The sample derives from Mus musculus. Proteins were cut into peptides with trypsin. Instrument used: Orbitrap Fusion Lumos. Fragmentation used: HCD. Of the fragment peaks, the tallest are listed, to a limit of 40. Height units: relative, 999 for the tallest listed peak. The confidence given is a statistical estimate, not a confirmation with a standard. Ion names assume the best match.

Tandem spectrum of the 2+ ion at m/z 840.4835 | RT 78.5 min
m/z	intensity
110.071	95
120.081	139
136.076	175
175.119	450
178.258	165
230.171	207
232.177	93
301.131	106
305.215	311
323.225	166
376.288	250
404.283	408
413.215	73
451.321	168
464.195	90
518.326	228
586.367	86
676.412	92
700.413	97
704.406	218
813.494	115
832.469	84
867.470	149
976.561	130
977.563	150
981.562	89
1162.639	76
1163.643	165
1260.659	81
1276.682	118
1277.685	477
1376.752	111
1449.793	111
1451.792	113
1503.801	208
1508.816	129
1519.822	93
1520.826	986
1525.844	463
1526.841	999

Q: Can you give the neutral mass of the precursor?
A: 1678.952 Da [(m/z − 1.00728) × 2].

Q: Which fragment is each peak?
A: 175.119 y1 +R | 586.367 y5 | 700.413 y6 +N | 813.494 y7 +L | 976.561 y8 +Y | 1162.639 y9 +W | 1276.682 y10 +N | 404.283 b1 +[+304.2071]-V | 518.326 b2 +N | 704.406 b3 +W | 867.470 b4 +Y | 376.288 a1 | 676.412 a3 | 413.215 int. LNGQ | 464.195 int. NWY | 136.076 immonium Y | 305.215 whole tag | 977.563 y8 M+1

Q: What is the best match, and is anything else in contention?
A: [+304.2071]-VNWYLNGQLIR (99%)

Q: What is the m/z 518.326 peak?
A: Ion b2 is the peak at m/z 518.326: the first 2 residues (VN), charge 1+.